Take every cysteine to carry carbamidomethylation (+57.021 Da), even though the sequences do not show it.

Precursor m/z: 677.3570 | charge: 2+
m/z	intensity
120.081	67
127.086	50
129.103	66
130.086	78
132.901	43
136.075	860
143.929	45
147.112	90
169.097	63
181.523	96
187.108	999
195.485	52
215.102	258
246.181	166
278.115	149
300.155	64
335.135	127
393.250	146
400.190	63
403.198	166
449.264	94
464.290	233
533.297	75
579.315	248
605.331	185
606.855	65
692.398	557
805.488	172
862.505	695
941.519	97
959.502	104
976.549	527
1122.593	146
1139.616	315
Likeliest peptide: DVYNGLLDAFVK
Probability correct: 0.99
PTMs: none | Monoisotopic mass: 1352.6976 Da | Matched intensity: 85% | Cleavages seen: 10 of 11
Fragment ions: 187.108 [a2], 136.075 [Y immonium], 862.505 [y8], 692.398 [y6], 976.549 [y9], 1139.616 [y10], 215.102 [b2], 579.315 [y5], 464.290 [y4], 805.488 [y7], 246.181 [y2], 278.115 [internal YN], 1122.593 [y10-NH3], 393.250 [y3], 335.135 [internal YNG], 959.502 [y9-NH3], 147.112 [y1], 130.086 [y1-NH3], 120.081 [F immonium], 129.103 [y1-H2O], 300.155 [internal LDA]

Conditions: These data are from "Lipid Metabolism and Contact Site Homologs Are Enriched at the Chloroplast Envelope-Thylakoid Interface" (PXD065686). Sample: Lathyrus oleraceus. Conditions of this sample: material: chloroplast membrane fraction; extract: sucrose gradient membrane fraction, in-gel tryptic digest. The digest was prepared with trypsin. Data were collected on Orbitrap Eclipse.